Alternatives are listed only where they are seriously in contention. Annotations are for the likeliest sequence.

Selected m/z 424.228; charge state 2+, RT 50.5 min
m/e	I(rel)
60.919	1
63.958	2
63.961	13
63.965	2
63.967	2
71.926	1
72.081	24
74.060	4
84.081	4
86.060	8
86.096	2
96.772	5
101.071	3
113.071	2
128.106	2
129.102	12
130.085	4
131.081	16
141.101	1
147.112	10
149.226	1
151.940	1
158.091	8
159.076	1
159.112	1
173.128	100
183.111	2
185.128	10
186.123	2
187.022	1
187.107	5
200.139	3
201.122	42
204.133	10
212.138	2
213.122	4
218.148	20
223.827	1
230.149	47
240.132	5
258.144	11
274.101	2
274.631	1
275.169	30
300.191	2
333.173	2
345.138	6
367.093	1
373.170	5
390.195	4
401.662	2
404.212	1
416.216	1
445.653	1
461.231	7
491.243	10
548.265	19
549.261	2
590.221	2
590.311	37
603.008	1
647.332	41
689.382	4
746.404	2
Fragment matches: 147.112 -> y1, 218.148 -> y2, 390.195 -> y3, 461.231 -> y4, 548.265 -> y5, 647.332 -> y6, 746.404 -> y7, 201.122 -> b2, 300.191 -> b3, 129.102 -> y1-18, 130.085 -> y1-17, 200.139 -> y2-18, 373.170 -> y3-17, 183.111 -> b2-18, 74.060 -> a1, 173.128 -> a2, 131.081 -> internal SA-28, 159.076 -> internal SA, 159.112 -> internal VS-28, 187.107 -> internal VS, 240.132 -> internal VSA-18, 258.144 -> internal VSA, 72.081 -> V immonium, 84.081 -> K-17 immonium
Suggested sequence: TVVSAD(+57.02)AK
Reliability: 0.50
Alternatives: TVVSADAK(+57.02) - 0.20; something else - 0.30
Measured neutral mass: 846.441 Da

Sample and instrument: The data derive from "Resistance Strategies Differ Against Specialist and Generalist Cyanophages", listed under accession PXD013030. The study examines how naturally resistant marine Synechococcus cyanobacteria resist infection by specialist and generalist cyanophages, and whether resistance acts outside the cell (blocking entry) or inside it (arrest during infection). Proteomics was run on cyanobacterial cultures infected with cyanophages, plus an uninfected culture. Conditions of this sample: organism: Synechococcus; treatment: cyanophage infection. The peptides result from digestion with trypsin. Precursors were fragmented using HCD; instrument: Q Exactive.